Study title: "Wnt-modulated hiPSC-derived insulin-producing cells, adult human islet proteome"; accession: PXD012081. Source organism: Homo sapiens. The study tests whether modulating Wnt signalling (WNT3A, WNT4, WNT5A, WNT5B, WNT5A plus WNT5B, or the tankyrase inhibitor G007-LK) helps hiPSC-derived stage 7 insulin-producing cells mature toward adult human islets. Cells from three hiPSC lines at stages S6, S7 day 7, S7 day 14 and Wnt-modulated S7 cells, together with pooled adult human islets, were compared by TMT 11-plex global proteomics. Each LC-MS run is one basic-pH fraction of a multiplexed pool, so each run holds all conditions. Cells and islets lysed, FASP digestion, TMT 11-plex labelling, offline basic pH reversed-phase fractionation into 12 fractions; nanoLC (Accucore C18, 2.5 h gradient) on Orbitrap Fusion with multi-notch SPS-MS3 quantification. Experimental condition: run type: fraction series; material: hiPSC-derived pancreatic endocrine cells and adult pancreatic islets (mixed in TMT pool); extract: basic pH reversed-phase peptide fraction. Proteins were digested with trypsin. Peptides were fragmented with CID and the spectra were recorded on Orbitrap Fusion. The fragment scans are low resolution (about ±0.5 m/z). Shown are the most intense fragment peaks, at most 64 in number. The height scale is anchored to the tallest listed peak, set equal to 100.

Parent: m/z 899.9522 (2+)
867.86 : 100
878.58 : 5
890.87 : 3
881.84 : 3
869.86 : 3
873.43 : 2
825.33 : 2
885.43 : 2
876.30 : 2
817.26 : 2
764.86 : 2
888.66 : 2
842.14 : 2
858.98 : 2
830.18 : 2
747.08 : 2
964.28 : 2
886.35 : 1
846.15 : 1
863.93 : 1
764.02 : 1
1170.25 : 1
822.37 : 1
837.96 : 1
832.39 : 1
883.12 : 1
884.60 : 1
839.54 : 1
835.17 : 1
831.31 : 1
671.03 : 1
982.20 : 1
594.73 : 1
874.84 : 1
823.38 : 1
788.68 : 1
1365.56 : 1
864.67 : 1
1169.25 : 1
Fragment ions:
ion	m/z
precursor-H2O 2+	890.87
Call: (tmt)-C(cam)GQM(ox)IFAQALVC(cam)R [0.90]
Mods: a TMT 6/10/11-plex tag on the N-terminus, carbamidomethylation on C1, oxidation on M4 and carbamidomethylation on C12
Chemical formula: C73[13C]4H128N21[15N]O21S3
Theoretical neutral mass: 1797.8891 Da
Error: +0.4 ppm
Intensity explained: 2%
Cleavages seen: 0 of 12
Order taken from the database: C1-R13